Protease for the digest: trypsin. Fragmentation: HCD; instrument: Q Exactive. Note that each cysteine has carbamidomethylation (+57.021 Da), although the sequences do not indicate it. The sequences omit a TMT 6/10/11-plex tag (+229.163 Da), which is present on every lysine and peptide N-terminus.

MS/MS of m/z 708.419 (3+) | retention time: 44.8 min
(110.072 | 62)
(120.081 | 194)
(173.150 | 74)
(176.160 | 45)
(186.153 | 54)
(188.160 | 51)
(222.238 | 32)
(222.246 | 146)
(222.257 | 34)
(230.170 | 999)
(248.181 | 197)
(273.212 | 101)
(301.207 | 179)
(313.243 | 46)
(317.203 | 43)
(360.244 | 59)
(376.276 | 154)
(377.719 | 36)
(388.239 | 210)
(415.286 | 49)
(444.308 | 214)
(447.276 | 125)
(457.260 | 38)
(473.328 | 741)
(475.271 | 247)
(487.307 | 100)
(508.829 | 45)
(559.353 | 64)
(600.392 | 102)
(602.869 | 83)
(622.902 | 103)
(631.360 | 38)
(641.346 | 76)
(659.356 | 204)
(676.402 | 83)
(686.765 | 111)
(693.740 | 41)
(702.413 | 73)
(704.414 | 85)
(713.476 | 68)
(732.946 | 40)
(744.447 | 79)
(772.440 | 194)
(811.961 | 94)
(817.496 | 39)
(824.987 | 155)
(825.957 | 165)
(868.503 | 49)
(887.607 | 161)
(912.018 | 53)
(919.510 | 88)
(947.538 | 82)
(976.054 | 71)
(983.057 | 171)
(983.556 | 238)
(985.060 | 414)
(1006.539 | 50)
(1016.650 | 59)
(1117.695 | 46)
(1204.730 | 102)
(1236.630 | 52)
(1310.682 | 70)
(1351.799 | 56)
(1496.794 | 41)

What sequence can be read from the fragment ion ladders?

Precursor m/z = 708.419, charge = 3+, neutral mass = 2122.235 Da.

y-ion series, C-terminus onward, starting at 19.018 (water plus a proton):
y1 376.276: +357.258 = K(+229.16)
y2 473.328: +97.052 = P
y4 887.607: +414.279 = possibly G + K(+229.16) (order not shown)
y5 1016.650: +129.043 = E
y6 1117.695: +101.045 = T
y7 1204.730: +87.035 = S
y8 1351.799: +147.069 = F
Whole peptide (MH+) minus the last y ion: 771.44 = a gap, left open

b series, reading in from the N-terminus, initial value a proton (1.007):
b1 301.207: +300.200 = A with the terminal +229.16
b2 388.239: +87.032 = S
b3 475.271: +87.032 = S
b5 659.356: +184.085 = possibly P + S (order not shown)
b6 772.440: +113.084 = L/I
b7 919.510: +147.070 = F
b8 1006.539: +87.029 = S
b10 1236.630: +230.091 = possibly E + T, or M + V (order not shown)

Partial sequence: ASS(184.085 Da)LFSTE(414.279 Da)PK. I and L are not distinguished.

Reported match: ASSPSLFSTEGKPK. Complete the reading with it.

PS weighs 184.085, for the gap of 184.085.
GK[+229.1629] weighs 414.279, for the gap of 414.279.
Total: 2122.224 Da calculated, 2122.235 Da from the precursor.

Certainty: confident, 99%
Peak assignments:
376.276,y1+
473.328,y2+
887.607,y4+
444.308,y4++
1016.650,y5+
508.829,y5++
1117.695,y6+
559.353,y6++
1204.730,y7+
602.869,y7++
1351.799,y8+
676.402,y8++
732.946,y9++
824.987,y11++
868.503,y12++
912.018,y13++
301.207,b1+
388.239,b2+
475.271,b3+
659.356,b5+
772.440,b6+
919.510,b7+
1006.539,b8+
1236.630,b10+
825.957,b12++
457.260,b3-H2O+
641.346,b5-H2O+
273.212,a1+
360.244,a2+
447.276,a3+
631.360,a5+
744.447,a6+
702.413,parent-H2O+++
415.286,int(GK)
120.081,immonium F
230.170,whole tag